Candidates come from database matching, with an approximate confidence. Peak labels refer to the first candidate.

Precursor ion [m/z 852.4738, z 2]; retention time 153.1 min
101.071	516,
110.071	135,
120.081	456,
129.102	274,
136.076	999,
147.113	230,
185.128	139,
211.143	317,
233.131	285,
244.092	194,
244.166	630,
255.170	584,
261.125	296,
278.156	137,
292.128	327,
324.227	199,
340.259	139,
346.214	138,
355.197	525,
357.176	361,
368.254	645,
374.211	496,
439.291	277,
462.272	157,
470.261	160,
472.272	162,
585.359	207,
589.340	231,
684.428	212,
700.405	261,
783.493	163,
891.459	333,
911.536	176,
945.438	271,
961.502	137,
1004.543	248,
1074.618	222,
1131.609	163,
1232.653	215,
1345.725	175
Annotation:
Q immonium: 101.071
F immonium: 120.081
y1-H2O: 129.102
y1: 147.113
b2: 255.170
y2-NH3: 261.125
y2: 278.156
a3: 340.259
b3: 368.254
y3-NH3: 374.211
b4: 439.291
y4: 462.272
b6: 700.405
y8: 891.459
y9: 1004.543
Top candidate: [Formyl]-ILLANFLAQTEALMK
Match probability: 90%
Close rivals: -
PTMs: formylation on the N-terminus
Molecular formula: C78H130N18O22S
Cleavages seen: 8 of 14
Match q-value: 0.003

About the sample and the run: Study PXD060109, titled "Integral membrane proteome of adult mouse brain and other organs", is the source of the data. The origin of the sample is Mus musculus. The sample: genotype: wild type; material: forebrain; extract: integral membrane fraction (carbonate-extracted); time: adult. Proteins were proteolysed with trypsin.